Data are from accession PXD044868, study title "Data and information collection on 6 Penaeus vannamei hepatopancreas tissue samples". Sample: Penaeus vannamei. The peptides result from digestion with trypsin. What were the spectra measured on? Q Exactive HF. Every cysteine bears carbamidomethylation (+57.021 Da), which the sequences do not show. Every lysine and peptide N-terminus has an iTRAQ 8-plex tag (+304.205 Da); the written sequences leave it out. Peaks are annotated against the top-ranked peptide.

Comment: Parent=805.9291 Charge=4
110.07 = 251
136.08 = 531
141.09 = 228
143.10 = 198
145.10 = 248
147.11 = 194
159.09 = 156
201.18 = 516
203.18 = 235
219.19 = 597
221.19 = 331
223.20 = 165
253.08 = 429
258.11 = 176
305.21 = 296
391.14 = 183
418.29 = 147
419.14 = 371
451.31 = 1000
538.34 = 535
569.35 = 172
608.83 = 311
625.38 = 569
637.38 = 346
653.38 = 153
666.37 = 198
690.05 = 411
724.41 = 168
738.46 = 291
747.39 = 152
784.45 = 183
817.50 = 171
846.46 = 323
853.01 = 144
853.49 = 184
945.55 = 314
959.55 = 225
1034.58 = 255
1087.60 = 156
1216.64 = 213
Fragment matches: y1 451.31; y2 538.34; y3 653.38; y4 724.41; b1 418.29; b9 2+ 817.50; b10 2+ 853.01; b12 2+ 945.55
Best match: LGKLEQELNAANMAM[+15.9949]EEADSK 60%; LGKLEQELNAANM[+15.9949]AMEEADSK 30%
Source protein: Putative myosin heavy chain, non-muscle-like (C7M84_023302, A0A3R7MQU7)
Precursor neutral mass: 3219.687 Da
Likely interfering peptide: GQQEVLQEYGELISSK, 3+, precursor 806.11. Ions: y3 625.38; y4 738.46; b4 747.39; b5 846.46; b6 959.55; b7 1087.60; b8 1216.64